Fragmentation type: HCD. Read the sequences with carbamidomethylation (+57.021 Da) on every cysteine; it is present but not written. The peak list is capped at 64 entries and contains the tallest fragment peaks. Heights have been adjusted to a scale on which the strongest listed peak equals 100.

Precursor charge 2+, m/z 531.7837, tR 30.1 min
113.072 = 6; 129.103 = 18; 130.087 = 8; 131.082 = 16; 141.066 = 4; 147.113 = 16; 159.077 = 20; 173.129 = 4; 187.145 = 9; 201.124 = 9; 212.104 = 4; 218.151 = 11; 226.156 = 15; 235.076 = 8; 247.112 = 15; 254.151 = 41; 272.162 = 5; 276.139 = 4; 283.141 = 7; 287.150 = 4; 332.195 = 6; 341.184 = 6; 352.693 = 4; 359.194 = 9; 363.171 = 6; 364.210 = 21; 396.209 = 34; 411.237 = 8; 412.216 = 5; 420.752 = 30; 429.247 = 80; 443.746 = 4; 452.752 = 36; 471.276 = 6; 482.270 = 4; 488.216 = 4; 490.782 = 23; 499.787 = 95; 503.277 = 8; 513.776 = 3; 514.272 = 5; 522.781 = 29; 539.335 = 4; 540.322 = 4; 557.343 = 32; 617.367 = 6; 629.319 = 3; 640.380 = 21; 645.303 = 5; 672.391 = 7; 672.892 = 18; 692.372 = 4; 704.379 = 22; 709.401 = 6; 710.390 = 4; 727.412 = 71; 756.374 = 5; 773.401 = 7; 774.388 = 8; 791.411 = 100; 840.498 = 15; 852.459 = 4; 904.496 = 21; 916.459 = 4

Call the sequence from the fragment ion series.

The precursor has m/z 531.7837 and charge 2+, which gives a neutral mass of 1061.553 Da.

y series, read from the C-terminus, beginning at water plus a proton (19.018):
y1 147.113: +128.095 = K
y2 218.151: +71.038 = A
y3 332.195: +114.044 = N
y4 429.247: +97.052 = P
y5 557.343: +128.096 = K
y6 704.379: +147.036 = M(+15.99)
y7 791.411: +87.032 = S
y8 904.496: +113.085 = L/I
From: last y ion; to: whole peptide (MH+); difference: 158.06 = possibly A + S, or G + T (order not shown)

b ions: N-terminus first, starting mass one proton (1.007):
b2 159.077: +158.070 = possibly A + S, or G + T (order not shown)
b3 272.162: +113.085 = L/I
b4 359.194: +87.032 = S
b? 916.459: +557.265 = an unresolved gap
Delta (MH+ - H2O - last b): 128.09 = K

Result: <gap 158.070>LSM[Oxidation]KPNAK, incomplete where a mass is shown. Leu and Ile weigh the same, so both are written L.

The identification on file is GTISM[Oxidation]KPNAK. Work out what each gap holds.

Gap 158.070 -> GT (158.069)
Whole peptide: calculated 1061.554 Da, measured 1061.553.

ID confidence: 99%
Assignments:
129.10	y1-H2O
130.09	y1-NH3
131.08	a2
141.07	b2-H2O
147.11	y1
159.08	b2
201.12	y2-NH3
212.10	internal PN
218.15	y2
226.16	internal KP
235.08	internal SM[Oxidation]
254.15	b3-H2O
272.16	b3
276.14	internal M[Oxidation]K
283.14	internal PNA
332.20	y3
341.18	b4-H2O
352.69	y6 2+
359.19	b4
363.17	internal SM[Oxidation]K
364.21	y7-CH4SO 2+
396.21	y7 2+
411.24	y4-H2O
412.22	y4-NH3
420.75	y8-CH4SO 2+
429.25	y4
443.75	y8-H2O 2+
452.75	y8 2+
471.28	y9-CH4SO 2+
488.22	b5-H2O
499.79	prec-CH4SO 2+
503.28	y9 2+
522.78	prec-H2O 2+
557.34	y5
640.38	y6-CH4SO
704.38	y6
727.41	y7-CH4SO
773.40	y7-H2O
774.39	y7-NH3
791.41	y7
840.50	y8-CH4SO
852.46	b9-CH4SO
904.50	y8
916.46	b9